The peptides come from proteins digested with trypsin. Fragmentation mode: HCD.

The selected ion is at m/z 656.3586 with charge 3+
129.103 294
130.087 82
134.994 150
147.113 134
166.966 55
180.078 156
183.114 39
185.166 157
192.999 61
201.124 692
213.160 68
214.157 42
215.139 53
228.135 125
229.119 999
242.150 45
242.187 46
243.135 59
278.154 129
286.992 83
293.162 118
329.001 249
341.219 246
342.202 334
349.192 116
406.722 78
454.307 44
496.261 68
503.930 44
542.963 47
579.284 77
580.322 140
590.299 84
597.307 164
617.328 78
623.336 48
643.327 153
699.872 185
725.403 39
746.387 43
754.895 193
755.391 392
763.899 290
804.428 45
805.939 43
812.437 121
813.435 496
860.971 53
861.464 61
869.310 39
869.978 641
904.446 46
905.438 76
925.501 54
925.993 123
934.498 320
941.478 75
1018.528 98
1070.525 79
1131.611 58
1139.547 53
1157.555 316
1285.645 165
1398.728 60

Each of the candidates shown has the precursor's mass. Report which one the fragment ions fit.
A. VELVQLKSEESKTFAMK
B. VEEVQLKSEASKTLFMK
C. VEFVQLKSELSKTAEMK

Pick A, VELVQLKSEESKTFAMK. Counting the matched b and y ions gives 22 for A, 6 for B and 6 for C.

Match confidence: 99%
Identified fragments:
y1: 147.113
y2: 278.154
y3: 349.192
y4: 496.261
y5: 597.307
y6: 725.403
y7: 812.437
y7 2+: 406.722
y8: 941.478
y9: 1070.525
y10: 1157.555
y10 2+: 579.284
y11: 1285.645
y11 2+: 643.327
y12: 1398.728
y12 2+: 699.872
y13 2+: 763.899
y14 2+: 813.435
y15 2+: 869.978
y15 3+: 580.322
y16 2+: 934.498
y16 3+: 623.336
b2: 229.119
b3: 342.202
y1-H2O: 129.103
y1-NH3: 130.087
y10-H2O: 1139.547
y13-H2O 2+: 754.895
y13-NH3 2+: 755.391
y14-H2O 2+: 804.428
y15-H2O 2+: 860.971
y15-NH3 2+: 861.464
y16-H2O 2+: 925.501
y16-NH3 2+: 925.993
a2: 201.124
internal-LV-CO: 185.166
internal-LV: 213.160
internal-QL-CO: 214.157
internal-EL-CO: 215.139
internal-VQ: 228.135
internal-QL: 242.150
internal-LK: 242.187
internal-EL: 243.135
internal-LVQ: 341.219
internal-LVQL: 454.307